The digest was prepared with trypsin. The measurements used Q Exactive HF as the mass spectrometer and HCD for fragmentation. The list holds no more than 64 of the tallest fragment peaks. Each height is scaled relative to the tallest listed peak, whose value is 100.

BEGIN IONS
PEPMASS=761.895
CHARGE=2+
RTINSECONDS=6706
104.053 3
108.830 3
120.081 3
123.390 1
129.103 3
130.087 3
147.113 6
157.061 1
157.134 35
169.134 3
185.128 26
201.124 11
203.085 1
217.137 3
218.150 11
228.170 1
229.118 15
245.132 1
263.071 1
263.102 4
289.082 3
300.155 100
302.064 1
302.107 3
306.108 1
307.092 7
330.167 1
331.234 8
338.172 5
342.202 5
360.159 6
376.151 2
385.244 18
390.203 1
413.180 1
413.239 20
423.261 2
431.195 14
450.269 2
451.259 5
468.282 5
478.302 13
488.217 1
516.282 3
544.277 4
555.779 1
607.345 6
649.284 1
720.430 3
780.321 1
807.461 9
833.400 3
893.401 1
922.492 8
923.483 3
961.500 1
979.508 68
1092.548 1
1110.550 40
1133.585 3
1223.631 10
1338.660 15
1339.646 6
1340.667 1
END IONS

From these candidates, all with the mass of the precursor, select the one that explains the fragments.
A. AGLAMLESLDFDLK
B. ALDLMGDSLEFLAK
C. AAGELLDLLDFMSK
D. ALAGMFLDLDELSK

Choice B (ALDLMGDSLEFLAK). Matching b and y ions: 1 for A, 17 for B, 1 for C and 3 for D.

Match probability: 99%
Fragment assignments: Imm-M at 104.05; Imm-F at 120.08; y(1)-18 at 129.10; y(1)-17 at 130.09; y(1) at 147.11; a(2) at 157.13; b(2) at 185.13; y(2)-17 at 201.12; internal LM-28 at 217.14; y(2) at 218.15; internal LD at 229.12; internal LM at 245.13; b(3) at 300.16; internal SLE at 330.17; y(3) at 331.23; internal LDL at 342.20; internal DLM at 360.16; a(4) at 385.24; internal LEF at 390.20; b(4) at 413.24; y(4) at 478.30; a(5) at 516.28; b(5) at 544.28; y(10)^2+ at 555.78; y(5) at 607.35; y(6) at 720.43; y(7) at 807.46; y(8) at 922.49; y(9)-18 at 961.50; y(9) at 979.51; y(10)-18 at 1092.55; y(10) at 1110.55; y(11) at 1223.63; y(12) at 1338.66